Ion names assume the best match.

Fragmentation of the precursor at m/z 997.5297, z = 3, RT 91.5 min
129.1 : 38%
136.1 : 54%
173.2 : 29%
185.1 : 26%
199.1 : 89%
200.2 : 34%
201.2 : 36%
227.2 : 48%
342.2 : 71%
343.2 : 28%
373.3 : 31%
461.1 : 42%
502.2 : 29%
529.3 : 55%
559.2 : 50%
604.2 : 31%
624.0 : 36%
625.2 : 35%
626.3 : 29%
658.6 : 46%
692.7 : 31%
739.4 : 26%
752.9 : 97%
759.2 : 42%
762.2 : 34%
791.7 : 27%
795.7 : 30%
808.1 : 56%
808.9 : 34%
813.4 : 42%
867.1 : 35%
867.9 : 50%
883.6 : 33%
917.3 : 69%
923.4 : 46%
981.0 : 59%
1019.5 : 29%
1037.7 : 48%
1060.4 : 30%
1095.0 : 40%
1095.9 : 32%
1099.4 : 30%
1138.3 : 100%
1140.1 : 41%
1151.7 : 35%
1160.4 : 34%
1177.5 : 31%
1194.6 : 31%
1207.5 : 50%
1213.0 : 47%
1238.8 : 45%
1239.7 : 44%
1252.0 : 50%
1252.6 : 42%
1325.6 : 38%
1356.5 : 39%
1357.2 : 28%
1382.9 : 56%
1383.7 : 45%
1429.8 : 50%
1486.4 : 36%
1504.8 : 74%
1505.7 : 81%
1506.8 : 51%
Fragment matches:
529.3,y5
1019.5,y9
1207.5,y11 +GM
1504.8,y14 +PTV
752.9,y14++
502.2,y14+++
867.9,y16++ +TQ
917.3,y17++ +V
981.0,y18++ +Q
1037.7,y19++ +L
1095.0,y20++ +N
1138.3,y21++ +S
759.2,y21+++
1194.6,y22++ +L
1252.0,y24++ +GG
1325.6,y25++ +F
1382.9,y26++ +D
227.2,b2 +LL
342.2,b3 +D
199.1,a2
1505.7,y14 iso1
ID: LLDFGGLSNLQVTQPTVGMNFKTPRGTV - 0.90
Modifications: none
Chemical formula: C133H216N36O40S
Monoisotopic mass: 2989.5695 Da
Matched intensity: 43%
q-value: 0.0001
Residues the ladder does not order: T13-Q14, P15-V17, G18-M19, N20-T23, P24-V28

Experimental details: This sample is of Xenopus laevis origin. The study asks why the histone variant H3.3, and in particular its serine 31, is required for Xenopus gastrulation. Biotinylated H3.3 N-terminal tail peptides (wild type, S31A, phospho-mimic S31D) were used as baits in pull-downs from interphase or mitotic Xenopus egg extracts to identify proteins attracted or repelled by the S31 change. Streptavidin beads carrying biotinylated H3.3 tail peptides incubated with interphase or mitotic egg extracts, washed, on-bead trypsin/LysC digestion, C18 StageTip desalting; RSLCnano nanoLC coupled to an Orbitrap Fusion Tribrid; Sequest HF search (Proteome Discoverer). Experimental condition: material: egg extract; extract: biotinylated H3.3 N-terminal tail peptide pull-down, streptavidin beads. The protease used was trypsin. The experiment used HCD for fragmentation. Expect fragment mass errors of up to 0.5 m/z.